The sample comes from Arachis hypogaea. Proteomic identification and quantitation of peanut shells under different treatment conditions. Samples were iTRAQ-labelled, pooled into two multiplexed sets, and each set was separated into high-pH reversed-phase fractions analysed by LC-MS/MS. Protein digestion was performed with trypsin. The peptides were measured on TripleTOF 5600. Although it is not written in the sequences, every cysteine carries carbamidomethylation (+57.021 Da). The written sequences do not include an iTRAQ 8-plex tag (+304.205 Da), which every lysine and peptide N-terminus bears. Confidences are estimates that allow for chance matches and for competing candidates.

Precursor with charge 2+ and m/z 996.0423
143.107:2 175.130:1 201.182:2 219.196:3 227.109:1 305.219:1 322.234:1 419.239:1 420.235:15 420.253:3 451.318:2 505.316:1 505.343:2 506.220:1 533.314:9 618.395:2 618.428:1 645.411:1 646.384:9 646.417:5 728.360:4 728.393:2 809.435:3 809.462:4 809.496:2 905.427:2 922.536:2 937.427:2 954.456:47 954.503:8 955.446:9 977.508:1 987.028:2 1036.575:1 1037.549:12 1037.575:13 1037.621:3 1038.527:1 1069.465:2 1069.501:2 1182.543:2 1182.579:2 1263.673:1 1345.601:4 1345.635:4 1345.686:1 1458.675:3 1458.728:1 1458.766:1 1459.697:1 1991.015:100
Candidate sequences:
#1 DLLYIDPESGYVFR (very high)
Precursor error: +17.4 ppm
Ions assigned: y8 at 954.456 | b1 at 420.235 | b6 at 1037.575 | b2 at 533.314 | b3 at 646.417 | b4 at 809.462 | y6 at 728.360 | y11 at 1345.635 | b5 at 922.536 | y9 at 1069.501 | y8-NH3 at 937.427 | y10 at 1182.579 | precursor-H2O++ at 987.028 | y12 at 1458.728 | b8 at 1263.673 | a2 at 505.316